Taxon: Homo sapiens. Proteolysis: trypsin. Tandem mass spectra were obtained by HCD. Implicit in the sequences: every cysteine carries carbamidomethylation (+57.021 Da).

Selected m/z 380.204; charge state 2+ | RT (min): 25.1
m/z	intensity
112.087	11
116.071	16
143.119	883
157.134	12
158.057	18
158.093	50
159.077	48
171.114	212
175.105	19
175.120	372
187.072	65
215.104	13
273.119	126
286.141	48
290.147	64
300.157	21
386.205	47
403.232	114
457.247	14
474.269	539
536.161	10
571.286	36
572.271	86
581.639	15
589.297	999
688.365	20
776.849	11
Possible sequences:
1. AVDALDR: 0.99
Mods: none
Elemental formula: C31H54N10O12
Calculated mass: 758.3923 Da
Matched intensity: 97%
Backbone bonds with an ion: 6 of 6
Protein match: Archaemetzincin-1 (AMZ1, Q400G9)
Residues: 433-439
Taxon: Homo sapiens
Precursor neutral mass: 758.393 Da
Order taken from the database: none
Labelled peaks:
112.087	11	imm R-NH3
116.071	16	n/a
143.119	883	a_2
157.134	12	n/a
158.057	18	n/a
158.093	50	y_1-NH3
159.077	48	internal DA-CO
171.114	212	b_2
175.105	19	n/a
175.120	372	y_1
187.072	65	internal DA
215.104	13	internal VD
273.119	126	y_2-NH3
286.141	48	b_3
290.147	64	y_2
300.157	21	internal DAL
386.205	47	y_3-NH3
403.232	114	y_3
457.247	14	y_4-NH3
474.269	539	y_4
536.161	10	n/a
571.286	36	y_5-H2O
572.271	86	y_5-NH3
581.639	15	n/a
589.297	999	y_5
688.365	20	y_6
776.849	11	n/a